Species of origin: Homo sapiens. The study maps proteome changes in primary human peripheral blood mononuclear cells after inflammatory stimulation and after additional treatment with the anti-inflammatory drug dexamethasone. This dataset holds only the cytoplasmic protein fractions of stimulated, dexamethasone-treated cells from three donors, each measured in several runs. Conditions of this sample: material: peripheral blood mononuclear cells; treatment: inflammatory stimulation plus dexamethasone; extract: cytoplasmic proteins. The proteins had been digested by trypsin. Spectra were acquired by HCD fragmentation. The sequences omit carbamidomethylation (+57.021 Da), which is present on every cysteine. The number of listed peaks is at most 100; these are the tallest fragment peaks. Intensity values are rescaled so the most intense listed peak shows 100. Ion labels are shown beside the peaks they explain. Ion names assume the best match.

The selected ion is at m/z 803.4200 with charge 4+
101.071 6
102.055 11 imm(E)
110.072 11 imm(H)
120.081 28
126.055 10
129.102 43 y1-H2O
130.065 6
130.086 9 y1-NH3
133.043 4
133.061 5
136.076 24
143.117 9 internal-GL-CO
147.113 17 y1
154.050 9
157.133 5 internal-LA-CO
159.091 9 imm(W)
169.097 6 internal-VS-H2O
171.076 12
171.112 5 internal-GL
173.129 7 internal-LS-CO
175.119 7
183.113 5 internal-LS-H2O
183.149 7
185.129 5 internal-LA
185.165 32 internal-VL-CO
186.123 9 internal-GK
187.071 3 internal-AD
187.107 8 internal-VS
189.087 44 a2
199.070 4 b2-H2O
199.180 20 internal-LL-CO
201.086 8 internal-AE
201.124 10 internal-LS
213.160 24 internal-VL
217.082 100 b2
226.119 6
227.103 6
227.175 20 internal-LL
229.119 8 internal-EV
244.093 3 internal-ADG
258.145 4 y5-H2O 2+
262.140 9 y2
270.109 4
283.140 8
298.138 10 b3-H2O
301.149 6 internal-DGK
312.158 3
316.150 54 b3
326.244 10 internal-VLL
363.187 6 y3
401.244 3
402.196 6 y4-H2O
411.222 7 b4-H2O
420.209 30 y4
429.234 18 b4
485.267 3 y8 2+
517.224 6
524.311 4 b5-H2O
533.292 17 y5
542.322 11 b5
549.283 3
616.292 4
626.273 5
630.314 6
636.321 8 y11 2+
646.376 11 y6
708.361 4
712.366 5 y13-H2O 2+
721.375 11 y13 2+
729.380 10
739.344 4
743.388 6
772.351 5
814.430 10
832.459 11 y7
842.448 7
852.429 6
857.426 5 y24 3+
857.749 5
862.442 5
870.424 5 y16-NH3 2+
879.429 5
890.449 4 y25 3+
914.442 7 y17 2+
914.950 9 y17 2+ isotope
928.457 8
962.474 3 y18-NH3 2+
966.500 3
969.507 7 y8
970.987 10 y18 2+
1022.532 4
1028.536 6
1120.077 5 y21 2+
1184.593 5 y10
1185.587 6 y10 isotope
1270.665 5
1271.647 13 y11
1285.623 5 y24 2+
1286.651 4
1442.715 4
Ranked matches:
1. SEVLLVSEDGKILAEADGLSTNHWLIGTDK (99%)
Share of listed intensity explained: 74%
Bond coverage: 19 of 29
Precursor neutral mass: 3209.651 Da
Stretches of unproven order: S1-E2, S7-D9, G10-I12, A14-D17, G18-L19, T21-N22